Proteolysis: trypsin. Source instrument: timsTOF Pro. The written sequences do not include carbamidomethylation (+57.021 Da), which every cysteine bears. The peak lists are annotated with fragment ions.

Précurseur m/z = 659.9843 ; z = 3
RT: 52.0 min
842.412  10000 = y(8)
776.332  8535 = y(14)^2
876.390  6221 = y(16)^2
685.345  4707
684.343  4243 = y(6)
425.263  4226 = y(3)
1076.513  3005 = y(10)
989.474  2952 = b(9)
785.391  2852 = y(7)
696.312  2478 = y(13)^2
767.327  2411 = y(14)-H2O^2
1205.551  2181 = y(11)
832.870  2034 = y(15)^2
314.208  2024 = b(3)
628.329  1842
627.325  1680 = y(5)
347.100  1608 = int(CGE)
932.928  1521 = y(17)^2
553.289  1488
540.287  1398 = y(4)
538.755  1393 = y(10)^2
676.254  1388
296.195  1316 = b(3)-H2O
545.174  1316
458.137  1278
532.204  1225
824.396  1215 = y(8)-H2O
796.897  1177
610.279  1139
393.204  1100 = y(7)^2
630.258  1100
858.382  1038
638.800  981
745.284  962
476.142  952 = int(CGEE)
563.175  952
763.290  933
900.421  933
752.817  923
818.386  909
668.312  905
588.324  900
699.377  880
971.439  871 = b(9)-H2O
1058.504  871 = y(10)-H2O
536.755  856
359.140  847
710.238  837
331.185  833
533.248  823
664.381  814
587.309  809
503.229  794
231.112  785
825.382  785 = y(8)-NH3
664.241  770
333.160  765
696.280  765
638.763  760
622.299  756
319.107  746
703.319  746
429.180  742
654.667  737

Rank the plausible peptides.
- LISICGEESFGTGSDHIR | secure, 99%